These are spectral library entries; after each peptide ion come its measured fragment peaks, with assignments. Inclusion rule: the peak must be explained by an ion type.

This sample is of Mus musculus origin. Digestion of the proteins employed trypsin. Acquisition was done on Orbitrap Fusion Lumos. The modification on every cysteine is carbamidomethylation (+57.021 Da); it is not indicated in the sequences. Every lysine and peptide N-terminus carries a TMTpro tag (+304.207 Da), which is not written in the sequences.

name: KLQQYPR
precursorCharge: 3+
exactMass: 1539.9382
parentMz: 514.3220
mz_array: [101.071,112.087,136.077,158.093,175.119,255.146,272.173,305.217,369.266,425.807,435.242,489.837,553.861,563.305,804.441]
intensity_array: [30,34,79,24,100,70,57,75,48,55,27,63,41,25,66]
ion: ["imm(Q)","imm(R-NH3)","imm(Y)","y1-NH3","y1","y2-NH3","y2","whole tag","b1^2","b2^2","y3","b3^2","b4^2","y4","y6"]
Confidence in the match: high

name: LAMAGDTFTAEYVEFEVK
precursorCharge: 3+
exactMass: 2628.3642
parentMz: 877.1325
mz_array: [102.056,120.081,136.076,145.099,173.093,199.073,201.087,201.125,217.083,221.131,229.120,231.114,235.146,244.094,249.126,256.093,259.109,263.140,265.120,274.105,277.118,293.115,302.139,305.217,390.307,392.186,418.299,449.207,451.322,489.338,550.391,620.379,661.428,679.435,691.415,748.433,826.503,863.466,937.541,946.504,955.547,964.515,1054.604,1093.564,1111.579,1194.618,1212.644,1283.663,1412.717]
intensity_array: [6,83,41,9,9,4,16,4,4,9,10,23,11,7,14,7,6,7,7,4,4,6,10,16,6,5,22,4,100,31,56,57,6,28,52,20,29,77,6,27,24,48,7,7,20,8,8,4,13]
ion: ["imm(E)","imm(F)","imm(Y)","int. TA-CO","int. TA","int. DT-H2O","int. AE","int. VE-CO","int. DT","int. TF-CO","int. VE","int. TF-H2O","int. YV-CO","int. AGD","int. TF","int. GDT-H2O","int. EF-H2O","int. YV","int. EY-CO","int. GDT","int. EF","int. EY","int. TAE","whole tag","a1","int. EYV","b1","int. FTAE","y1","b2","y2","b3","y3-H2O","y3","b4","b5","y4","b6","y5-H2O","b7-H2O","y5","b7","y6","b8-H2O","b8","b9-H2O","b9","b10","b11"]
Confidence in the match: high